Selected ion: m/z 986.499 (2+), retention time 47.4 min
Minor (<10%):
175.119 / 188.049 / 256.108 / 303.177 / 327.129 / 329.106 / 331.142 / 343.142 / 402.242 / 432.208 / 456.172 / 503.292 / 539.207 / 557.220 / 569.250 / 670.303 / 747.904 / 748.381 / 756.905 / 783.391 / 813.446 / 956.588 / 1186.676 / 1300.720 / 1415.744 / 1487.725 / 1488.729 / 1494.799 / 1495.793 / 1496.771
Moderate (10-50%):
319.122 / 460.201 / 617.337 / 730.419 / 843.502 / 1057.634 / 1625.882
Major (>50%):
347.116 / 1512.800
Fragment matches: 1512.800 -> y13, 347.116 -> b2, 319.122 -> a2, 460.201 -> b3, 730.419 -> y6, 843.502 -> y7, 617.337 -> y5, 1057.634 -> y9, 1625.882 -> y14, 756.905 -> y13²⁺, 813.446 -> y14²⁺, 1300.720 -> y11, 956.588 -> y8, 456.172 -> int PDNE, 1495.793 -> y13-H2O iso1, 1415.744 -> y12, 1186.676 -> y10, 303.177 -> y2, 670.303 -> int PDNETL, 1494.799 -> y13-H2O, 503.292 -> y4, 175.119 -> y1, 329.106 -> b2-H2O, 557.220 -> int PDNET, 432.208 -> a3, 747.904 -> y13-H2O²⁺, 327.129 -> int PDN, 402.242 -> y3
Interpretation: C[Carbamidomethyl]WLPDNETLIINTVQR (prob. 99%)
Theoretical neutral mass: 1970.9884 Da; Bond coverage: 14 of 15; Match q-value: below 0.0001; Source protein: acylaminoacyl-peptidase (NEZAVI_LOCUS8065, A0A9P0MMM0); Protein's organism: Nezara viridula; Precursor neutral mass: 1970.983 Da; Order not fixed by the main ion series: C1-W2

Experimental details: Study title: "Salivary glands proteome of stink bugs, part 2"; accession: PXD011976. The sample was obtained from Nezara viridula. Salivary glands from four mature females dissected, crushed and sonicated in extraction buffer; reduced, alkylated, cleaned up with a 2D Clean-Up Kit, digested in solution with trypsin; LC-MS/MS on Q Exactive Plus, positive ion mode. Experimental condition: material: salivary glands; sex and stage: mature female; extract: soluble protein extract, trypsin digest. The digest was prepared with trypsin. MS instrument: Q Exactive Plus.